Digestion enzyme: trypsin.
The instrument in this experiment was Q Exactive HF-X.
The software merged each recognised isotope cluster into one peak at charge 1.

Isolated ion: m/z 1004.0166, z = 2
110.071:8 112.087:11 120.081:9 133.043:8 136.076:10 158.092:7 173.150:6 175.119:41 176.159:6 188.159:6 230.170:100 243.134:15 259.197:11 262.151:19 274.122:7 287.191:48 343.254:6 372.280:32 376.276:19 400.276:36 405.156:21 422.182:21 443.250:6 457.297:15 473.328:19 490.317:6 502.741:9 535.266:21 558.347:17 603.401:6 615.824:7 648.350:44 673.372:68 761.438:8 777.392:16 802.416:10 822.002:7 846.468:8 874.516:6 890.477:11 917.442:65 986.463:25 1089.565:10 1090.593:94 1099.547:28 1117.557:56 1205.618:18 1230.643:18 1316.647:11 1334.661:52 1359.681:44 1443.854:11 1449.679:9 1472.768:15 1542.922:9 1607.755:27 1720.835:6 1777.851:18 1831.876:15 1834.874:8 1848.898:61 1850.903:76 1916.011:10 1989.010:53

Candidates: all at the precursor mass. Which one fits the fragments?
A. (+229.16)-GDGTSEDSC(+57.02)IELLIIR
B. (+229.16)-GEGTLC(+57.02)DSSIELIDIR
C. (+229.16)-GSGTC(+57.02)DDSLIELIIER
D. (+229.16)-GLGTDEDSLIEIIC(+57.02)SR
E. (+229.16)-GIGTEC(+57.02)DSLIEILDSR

Result: D, (+229.16)-GLGTDEDSLIEIIC(+57.02)SR.

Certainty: 0.99
Identified fragments: imm R-NH3 = 112.09; imm C(cam) = 133.04; y1-NH3 = 158.09; y1 = 175.12; whole tag = 230.17; internal IE = 243.13; a1 = 259.20; y2 = 262.15; internal IC(+57.02) = 274.12; b1 = 287.19; a2 = 372.28; b2 = 400.28; y3-NH3 = 405.16; y3 = 422.18; internal SLIE = 443.25; b3 = 457.30; y4 = 535.27; b4 = 558.35; y5 = 648.35; b5 = 673.37; y6 = 777.39; b6 = 802.42; y7 = 890.48; b7 = 917.44; b8-H2O = 986.46; a9 = 1089.57; y9 = 1090.59; b9-H2O = 1099.55; b9 = 1117.56; y10 = 1205.62; b10 = 1230.64; y11-H2O = 1316.65; y11 = 1334.66; b11 = 1359.68; y12 = 1449.68; b12 = 1472.77; y14 = 1607.76; y15 = 1720.84